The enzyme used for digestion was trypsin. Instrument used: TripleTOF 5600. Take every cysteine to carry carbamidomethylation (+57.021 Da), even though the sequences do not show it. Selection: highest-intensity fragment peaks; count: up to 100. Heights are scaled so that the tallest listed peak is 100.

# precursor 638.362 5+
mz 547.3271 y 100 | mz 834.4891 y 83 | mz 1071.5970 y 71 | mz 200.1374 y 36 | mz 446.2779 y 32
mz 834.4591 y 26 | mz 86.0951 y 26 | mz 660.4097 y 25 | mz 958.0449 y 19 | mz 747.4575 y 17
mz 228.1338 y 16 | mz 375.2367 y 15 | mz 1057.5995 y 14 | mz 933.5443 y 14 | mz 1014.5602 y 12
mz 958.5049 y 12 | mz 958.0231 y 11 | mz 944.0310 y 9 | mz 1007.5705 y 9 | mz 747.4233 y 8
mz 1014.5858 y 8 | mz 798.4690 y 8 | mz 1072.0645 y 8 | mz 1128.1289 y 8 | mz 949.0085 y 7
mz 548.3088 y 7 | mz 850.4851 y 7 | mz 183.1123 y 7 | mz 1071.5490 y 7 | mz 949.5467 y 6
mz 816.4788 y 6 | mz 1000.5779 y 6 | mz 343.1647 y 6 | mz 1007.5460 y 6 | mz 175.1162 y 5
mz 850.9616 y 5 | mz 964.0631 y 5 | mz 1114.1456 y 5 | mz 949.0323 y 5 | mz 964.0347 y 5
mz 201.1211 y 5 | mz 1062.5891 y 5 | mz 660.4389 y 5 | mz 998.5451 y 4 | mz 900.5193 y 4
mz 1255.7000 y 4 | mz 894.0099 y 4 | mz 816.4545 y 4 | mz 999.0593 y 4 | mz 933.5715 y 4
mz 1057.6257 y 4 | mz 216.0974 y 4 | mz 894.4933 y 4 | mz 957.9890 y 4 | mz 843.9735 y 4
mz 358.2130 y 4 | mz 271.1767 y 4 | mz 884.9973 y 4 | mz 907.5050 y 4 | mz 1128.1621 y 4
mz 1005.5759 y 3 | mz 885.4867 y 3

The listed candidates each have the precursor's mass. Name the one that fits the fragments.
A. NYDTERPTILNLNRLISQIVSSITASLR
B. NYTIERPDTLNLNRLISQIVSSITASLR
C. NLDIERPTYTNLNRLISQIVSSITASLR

Selected: C, NLDIERPTYTNLNRLISQIVSSITASLR. Matches (b and y ions) = 12 for A, 12 for B and 15 for C.

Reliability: firm, 99%
Peak labels: imm. L/I 86.0951, y(1) 175.1162, a(2) 200.1374, int. TN 216.0974, b(2) 228.1338, y(2)-NH3 271.1767, b(3) 343.1647, y(3)-NH3 358.2130, y(3) 375.2367, y(4) 446.2779, y(5) 547.3271, y(6) 660.4097, y(7) 747.4233, y(22)+++ 816.4545, y(8) 834.4591, b(14)++ 850.9616, b(15)++ 907.5050, y(9) 933.5443, b(16)++ 964.0347, b(17)-H2O++ 998.5451, b(17)++ 1007.5460, b(18)-H2O++ 1062.5891, b(18)++ 1071.5490, b(19)++ 1128.1289, b(22)-H2O++ 1255.7000